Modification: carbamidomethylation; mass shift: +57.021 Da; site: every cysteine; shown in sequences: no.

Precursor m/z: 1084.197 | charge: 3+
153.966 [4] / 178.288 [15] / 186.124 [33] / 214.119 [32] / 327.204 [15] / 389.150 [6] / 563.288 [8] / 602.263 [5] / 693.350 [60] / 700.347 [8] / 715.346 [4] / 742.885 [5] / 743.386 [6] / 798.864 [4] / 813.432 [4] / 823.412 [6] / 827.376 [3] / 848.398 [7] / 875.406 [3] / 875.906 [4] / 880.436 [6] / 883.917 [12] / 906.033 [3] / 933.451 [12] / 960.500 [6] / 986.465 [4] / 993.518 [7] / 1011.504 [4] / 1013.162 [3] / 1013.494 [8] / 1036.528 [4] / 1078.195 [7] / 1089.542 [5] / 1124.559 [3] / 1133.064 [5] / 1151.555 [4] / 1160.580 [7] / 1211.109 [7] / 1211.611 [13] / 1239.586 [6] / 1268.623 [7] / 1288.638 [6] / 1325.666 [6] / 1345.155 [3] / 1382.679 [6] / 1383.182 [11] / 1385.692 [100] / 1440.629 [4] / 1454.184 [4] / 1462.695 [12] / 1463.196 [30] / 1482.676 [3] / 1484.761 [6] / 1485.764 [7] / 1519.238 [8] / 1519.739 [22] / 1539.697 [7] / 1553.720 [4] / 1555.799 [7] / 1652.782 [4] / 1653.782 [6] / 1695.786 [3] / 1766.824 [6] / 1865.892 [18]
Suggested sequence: NVICDIDGVLMHDNVAVPGAAEFLHGIMDK
Confidence in the match: 0.99
Chemical formula: C141H224N38O44S3
Calculated mass: 3249.5621 Da
Share of listed intensity explained: 85%
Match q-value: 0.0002
From protein: Ribonucleotide monophosphatase NagD (nagD, P0AF25)
Position in protein: 5-34
Order taken from the database: N1-V2, G8-V9, L10-D13, G19-A20, G26-K30
Ions assigned: 563.29 [y5], 700.35 [y6], 813.43 [y7], 960.50 [y8], 1089.54 [y9], 1160.58 [y10], 1288.64 [y12], 1385.69 [y13], 693.35 [y13^2], 1484.76 [y14], 742.89 [y14^2], 1555.80 [y15], 1133.06 [y21^2], 1211.11 [y23^2], 1268.62 [y24^2], 1382.68 [y26^2], 1462.70 [y27^2], 1519.24 [y28^2], 1013.16 [y28^3], 214.12 [b2], 327.20 [b3], 602.26 [b5], 715.35 [b6], 986.47 [b9], 1482.68 [b13], 798.86 [b14^2], 1695.79 [b15], 848.40 [b15^2], 1766.82 [b16], 883.92 [b16^2], 1865.89 [b17], 933.45 [b17^2], 1124.56 [y21-NH3^2], 1454.18 [y27-NH3^2], 875.41 [b16-NH3^2], 186.12 [a2], 1078.20 [precursor-H2O^3], 389.15 [internal ICD], 743.39 [y14^2+i], 875.91 [b16-NH3^2+i], 1013.49 [y28^3+i], 1211.61 [y23^2+i], 1383.18 [y26^2+i], 1463.20 [y27^2+i], 1485.76 [y14+i], 1519.74 [y28^2+i]

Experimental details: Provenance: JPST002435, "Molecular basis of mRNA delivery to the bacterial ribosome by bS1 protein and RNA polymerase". The biological material was derived from Escherichia coli. The sample: fraction: peptide SEC fraction 6. Digestion enzyme: trypsin. Setup: Orbitrap Fusion Lumos, HCD.